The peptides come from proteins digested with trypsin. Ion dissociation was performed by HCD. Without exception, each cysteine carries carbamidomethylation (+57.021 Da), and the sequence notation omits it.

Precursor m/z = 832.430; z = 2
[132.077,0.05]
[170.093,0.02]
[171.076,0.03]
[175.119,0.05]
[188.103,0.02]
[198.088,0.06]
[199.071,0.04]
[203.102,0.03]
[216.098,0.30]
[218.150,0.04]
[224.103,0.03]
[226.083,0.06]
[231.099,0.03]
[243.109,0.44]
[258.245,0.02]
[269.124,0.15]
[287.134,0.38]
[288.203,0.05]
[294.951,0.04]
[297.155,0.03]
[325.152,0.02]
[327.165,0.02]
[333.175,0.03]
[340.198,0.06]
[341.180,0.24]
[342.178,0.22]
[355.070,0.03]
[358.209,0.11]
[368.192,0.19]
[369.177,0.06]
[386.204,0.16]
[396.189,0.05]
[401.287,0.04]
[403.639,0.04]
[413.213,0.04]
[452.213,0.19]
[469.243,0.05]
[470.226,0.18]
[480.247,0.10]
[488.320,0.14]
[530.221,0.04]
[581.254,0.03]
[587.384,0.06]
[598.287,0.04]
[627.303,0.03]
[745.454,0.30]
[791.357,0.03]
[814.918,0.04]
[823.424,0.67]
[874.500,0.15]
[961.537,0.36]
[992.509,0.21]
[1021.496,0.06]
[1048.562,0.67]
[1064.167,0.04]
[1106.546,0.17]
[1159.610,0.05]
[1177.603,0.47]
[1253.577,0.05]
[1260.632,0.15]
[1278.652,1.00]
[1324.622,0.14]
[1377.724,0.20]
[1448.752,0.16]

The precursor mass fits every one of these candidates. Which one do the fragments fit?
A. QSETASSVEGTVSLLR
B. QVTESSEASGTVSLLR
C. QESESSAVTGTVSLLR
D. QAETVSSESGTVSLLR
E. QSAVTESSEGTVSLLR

Best fit: E
Matched b and y ion counts: 9 for A, 6 for B, 6 for C, 8 for D and 16 for E.

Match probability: 0.99
Fragment assignments:
y1	175.119
a2	188.103
b2-18	198.088
b2-17	199.071
int TE-28	203.102
b2	216.098
int TE	231.099
b3-18	269.124
b3	287.134
y2	288.203
a4	358.209
b4-18	368.192
b4-17	369.177
b4	386.204
y3	401.287
b5-18	469.243
b5-17	470.226
y4	488.320
y5	587.384
b6-18	598.287
y7	745.454
precursor-18^2+	823.424
y8	874.500
y9	961.537
y10	1048.562
y11	1177.603
y12-18	1260.632
y12	1278.652
y13	1377.724
y14	1448.752